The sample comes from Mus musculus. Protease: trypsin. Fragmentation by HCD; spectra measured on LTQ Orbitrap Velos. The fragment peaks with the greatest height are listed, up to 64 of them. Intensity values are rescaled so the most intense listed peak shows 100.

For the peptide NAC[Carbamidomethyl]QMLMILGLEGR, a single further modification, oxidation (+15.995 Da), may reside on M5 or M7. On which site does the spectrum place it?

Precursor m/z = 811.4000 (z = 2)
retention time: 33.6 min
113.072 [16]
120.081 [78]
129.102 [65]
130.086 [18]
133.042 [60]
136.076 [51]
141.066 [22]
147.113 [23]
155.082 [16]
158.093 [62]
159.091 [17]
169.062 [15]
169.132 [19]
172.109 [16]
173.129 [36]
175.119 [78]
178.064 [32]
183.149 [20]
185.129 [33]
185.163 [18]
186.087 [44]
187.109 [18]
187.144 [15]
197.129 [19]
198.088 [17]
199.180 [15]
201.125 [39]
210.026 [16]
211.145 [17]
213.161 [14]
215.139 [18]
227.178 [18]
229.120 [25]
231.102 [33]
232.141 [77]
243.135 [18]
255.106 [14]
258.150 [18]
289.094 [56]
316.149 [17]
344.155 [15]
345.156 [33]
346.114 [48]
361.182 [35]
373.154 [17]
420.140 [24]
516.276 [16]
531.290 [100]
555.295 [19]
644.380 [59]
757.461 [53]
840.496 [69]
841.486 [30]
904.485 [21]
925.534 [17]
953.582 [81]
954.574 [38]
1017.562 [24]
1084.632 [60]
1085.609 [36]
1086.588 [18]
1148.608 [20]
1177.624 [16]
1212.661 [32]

It sits on M7: NAC[Carbamidomethyl]QMLM[Oxidation]ILGLEGR. For y8 at 904.485 and y9 at 1017.562, M7 gives a match and placement on M5 gives none.

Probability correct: 0.98
What each peak is: imm C(cam) = 133.042, a2 = 158.093, b2-17 = 169.062, y1 = 175.119, b2 = 186.087, y2 = 232.141, y3-17 = 344.155, b3 = 346.114, y3 = 361.182, int(C[Carbamidomethyl]QM) = 420.140, y5 = 531.290, y6 = 644.380, y7 = 757.461, y8-64 = 840.496, y8 = 904.485, y9-64 = 953.582, y9 = 1017.562, y10 = 1148.608